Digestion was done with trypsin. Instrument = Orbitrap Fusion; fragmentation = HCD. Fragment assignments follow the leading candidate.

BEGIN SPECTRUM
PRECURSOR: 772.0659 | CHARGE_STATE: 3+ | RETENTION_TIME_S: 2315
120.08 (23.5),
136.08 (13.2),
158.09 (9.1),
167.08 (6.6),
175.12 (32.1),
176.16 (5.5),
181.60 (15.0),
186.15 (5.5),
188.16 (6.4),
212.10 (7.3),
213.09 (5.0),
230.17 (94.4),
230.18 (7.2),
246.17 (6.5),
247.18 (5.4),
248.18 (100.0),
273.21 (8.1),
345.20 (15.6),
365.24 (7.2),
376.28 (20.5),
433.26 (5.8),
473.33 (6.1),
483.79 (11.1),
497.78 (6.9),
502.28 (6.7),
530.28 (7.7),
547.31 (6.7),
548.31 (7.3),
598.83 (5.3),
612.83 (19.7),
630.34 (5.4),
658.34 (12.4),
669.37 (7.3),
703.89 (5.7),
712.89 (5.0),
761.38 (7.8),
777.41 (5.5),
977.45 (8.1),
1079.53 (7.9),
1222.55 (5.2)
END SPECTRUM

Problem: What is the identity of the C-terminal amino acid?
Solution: That is arginine (R).

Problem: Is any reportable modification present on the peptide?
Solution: Yes, it is modified: a TMT 6/10/11-plex tag on the N-terminus and a TMT 6/10/11-plex tag on K2.

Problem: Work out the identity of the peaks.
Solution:
175.12	y1+
761.38	y6+
977.45	y8+
345.20	b1+
433.26	b3++
497.78	b4++
548.31	b5++
612.83	b6++
669.37	b7++
712.89	b8++
777.41	b9++
158.09	y1-NH3+
703.89	b8-H2O++
136.08	immonium Y
230.17	intact tag

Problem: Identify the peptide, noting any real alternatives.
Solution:
#1 [TMT6plex]-DK[TMT6plex]YETELSELEQSER (0.99)

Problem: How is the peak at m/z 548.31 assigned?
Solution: That's b5++ at m/z 548.31, in other words the first 5 residues (DKYET), charge 2+.

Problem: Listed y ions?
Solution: y1, y6 and y8.

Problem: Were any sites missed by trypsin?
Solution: 1, after K2.